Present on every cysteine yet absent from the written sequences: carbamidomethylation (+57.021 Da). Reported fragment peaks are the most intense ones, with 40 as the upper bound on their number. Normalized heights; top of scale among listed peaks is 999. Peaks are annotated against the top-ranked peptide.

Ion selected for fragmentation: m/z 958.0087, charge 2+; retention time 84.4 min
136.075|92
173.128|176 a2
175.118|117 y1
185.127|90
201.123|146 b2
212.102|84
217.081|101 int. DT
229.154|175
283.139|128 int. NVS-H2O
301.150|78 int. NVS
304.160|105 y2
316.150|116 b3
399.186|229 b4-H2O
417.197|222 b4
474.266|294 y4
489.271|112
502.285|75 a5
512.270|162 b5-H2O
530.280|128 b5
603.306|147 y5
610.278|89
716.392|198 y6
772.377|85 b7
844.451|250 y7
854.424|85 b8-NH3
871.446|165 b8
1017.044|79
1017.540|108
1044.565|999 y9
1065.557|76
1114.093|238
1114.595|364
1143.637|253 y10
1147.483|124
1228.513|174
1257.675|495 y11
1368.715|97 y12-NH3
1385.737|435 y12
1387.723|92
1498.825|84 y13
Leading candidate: SLDTLQNVSLQLEGLER (confidence 99%)
Molecular formula: C81H139N23O30
Calculated mass: 1914.0058 Da
Mass error: -1.6 ppm
Bond coverage: 13 of 16
Source protein: Protein Daple (CCDC88C, Q9P219)
Residues: 681-697
Taxon: Homo sapiens
Stretches of unproven order: S1-L2, S9-L10, G14-L15

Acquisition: The sample is from Homo sapiens. Experimental condition: extract: whole proteome; method: triplex SILAC (light/medium/heavy), basic reversed-phase fractionation, Q Exactive; silac mix: light lenalidomide 1 uM, medium lenalidomide 10 uM, heavy DMSO; fraction: 11. The peptides come from proteins digested with trypsin. Which fragmentation method? HCD.